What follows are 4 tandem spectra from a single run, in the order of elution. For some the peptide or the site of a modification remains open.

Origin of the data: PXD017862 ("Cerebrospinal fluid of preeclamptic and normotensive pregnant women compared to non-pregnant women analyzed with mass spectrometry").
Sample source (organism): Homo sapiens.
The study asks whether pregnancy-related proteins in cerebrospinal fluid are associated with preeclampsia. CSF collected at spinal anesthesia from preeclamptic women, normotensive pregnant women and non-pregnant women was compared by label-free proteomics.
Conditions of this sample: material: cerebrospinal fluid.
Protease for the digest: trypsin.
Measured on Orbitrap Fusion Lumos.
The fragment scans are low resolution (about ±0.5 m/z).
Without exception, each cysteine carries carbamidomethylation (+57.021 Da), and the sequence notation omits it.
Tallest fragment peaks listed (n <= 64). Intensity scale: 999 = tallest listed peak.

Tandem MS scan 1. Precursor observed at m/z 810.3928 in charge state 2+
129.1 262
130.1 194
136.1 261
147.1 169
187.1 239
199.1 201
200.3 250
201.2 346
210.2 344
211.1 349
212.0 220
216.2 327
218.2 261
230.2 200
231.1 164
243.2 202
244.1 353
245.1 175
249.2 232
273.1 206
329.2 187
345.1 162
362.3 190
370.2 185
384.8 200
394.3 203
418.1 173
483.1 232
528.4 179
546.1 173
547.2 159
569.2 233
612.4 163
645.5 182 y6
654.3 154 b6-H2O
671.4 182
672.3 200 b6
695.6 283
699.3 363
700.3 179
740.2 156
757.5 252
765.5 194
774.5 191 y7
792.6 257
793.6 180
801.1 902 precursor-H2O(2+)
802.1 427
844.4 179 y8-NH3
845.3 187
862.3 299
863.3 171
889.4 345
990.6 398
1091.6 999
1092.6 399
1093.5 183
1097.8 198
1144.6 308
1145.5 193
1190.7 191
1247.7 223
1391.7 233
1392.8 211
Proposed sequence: EEAADRSSEAGSRVR (prob. 45%)

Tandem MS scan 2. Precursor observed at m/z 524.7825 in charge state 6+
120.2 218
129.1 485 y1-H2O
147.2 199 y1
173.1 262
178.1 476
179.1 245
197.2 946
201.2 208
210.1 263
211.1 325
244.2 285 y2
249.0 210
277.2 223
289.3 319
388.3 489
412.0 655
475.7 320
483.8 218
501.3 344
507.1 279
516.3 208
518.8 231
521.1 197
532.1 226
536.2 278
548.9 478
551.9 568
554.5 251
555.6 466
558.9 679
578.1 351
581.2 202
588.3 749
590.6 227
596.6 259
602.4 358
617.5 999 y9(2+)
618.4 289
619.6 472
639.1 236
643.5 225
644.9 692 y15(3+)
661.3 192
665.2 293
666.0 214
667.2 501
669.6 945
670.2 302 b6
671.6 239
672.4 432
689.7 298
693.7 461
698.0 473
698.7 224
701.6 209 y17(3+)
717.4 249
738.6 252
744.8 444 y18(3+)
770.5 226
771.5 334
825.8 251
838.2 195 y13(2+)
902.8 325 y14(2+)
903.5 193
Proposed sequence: EILNSLDKEAVKEDNLVHWERPQRPK (prob. 90%)
Mass error: -0.3 ppm
Bond coverage: 9 of 25
Order taken from the database: E1-L6, D7-K8, A10-V11, D14-V17, H18-R24

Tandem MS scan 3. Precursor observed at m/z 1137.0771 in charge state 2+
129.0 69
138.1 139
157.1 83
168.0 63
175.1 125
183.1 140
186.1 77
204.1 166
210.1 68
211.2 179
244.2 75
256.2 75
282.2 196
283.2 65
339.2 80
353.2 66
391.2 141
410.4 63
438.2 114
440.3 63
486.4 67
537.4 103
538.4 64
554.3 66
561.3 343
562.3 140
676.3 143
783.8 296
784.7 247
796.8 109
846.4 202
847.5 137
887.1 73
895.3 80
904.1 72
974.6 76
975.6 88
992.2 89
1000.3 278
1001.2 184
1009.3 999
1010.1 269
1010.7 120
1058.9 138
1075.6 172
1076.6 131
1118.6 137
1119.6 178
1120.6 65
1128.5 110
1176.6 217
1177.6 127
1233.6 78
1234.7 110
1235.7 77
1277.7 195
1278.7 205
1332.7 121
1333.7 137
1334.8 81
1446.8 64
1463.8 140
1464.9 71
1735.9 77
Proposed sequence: no peptide assigned

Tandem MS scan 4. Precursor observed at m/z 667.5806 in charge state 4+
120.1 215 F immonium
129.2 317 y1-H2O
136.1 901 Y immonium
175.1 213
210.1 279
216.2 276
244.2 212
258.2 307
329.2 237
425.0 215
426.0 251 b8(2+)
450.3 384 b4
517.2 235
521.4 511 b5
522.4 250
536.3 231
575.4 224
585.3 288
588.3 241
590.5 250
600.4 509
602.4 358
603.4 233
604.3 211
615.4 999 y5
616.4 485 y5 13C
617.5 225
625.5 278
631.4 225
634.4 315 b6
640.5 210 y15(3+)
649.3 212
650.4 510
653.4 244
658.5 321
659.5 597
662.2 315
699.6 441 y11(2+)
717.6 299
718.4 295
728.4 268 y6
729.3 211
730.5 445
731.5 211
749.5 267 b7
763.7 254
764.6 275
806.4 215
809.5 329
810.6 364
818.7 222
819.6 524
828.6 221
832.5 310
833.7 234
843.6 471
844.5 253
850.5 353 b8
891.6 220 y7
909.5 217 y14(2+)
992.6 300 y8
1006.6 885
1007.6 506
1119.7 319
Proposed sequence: AHQLAIDTYQEFEETYIPKDQK (prob. 99%)
Mass error: +2.6 ppm
Bond coverage: 10 of 21
Order taken from the database: A1-L4, Y9-E11, F12-E14, P18-K22